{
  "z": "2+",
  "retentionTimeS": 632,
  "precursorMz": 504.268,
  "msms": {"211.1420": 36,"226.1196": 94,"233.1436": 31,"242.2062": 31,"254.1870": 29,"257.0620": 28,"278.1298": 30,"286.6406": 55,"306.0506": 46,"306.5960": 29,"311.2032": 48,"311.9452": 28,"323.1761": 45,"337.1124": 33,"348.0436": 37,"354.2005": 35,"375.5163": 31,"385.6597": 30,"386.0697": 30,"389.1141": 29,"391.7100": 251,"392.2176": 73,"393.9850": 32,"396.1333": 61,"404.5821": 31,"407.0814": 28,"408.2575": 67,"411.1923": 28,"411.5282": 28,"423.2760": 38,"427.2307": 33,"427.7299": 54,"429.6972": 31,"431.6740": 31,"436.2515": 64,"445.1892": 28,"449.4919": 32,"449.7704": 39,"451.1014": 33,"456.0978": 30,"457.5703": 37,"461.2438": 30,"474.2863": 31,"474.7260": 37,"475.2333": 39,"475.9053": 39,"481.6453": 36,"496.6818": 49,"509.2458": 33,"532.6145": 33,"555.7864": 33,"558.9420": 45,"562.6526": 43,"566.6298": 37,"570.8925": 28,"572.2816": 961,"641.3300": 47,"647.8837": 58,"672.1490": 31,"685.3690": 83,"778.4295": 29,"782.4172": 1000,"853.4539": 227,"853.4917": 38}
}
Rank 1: GPAPLPQDRG - almost certain
Mods: none
Monoisotopic mass: 1006.5196 Da
Backbone bonds with an ion: 5 of 9
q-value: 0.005
From protein: Sortilin-related receptor (Sorl1, O88307)
Location: 38-47
Measured neutral mass: 1006.521 Da
Order taken from the database: G1-P2, Q7-G10
Interpreted peaks: 226.1196 is b3+; 278.1298 is y5-NH3++; 286.6406 is y5++; 323.1761 is b4+; 391.7100 is y7++; 427.2307 is y8++; 436.2515 is b5+; 475.2333 is y4+; 572.2816 is y5+; 685.3690 is y6+; 782.4172 is y7+; 853.4539 is y8+

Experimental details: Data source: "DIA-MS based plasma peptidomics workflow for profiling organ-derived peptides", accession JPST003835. The specimen is from Mus musculus. Recorded for this sample: material: kidney; extract: endogenous peptide extract. Measurement was carried out with no protease digestion. Instrument | timsTOF HT.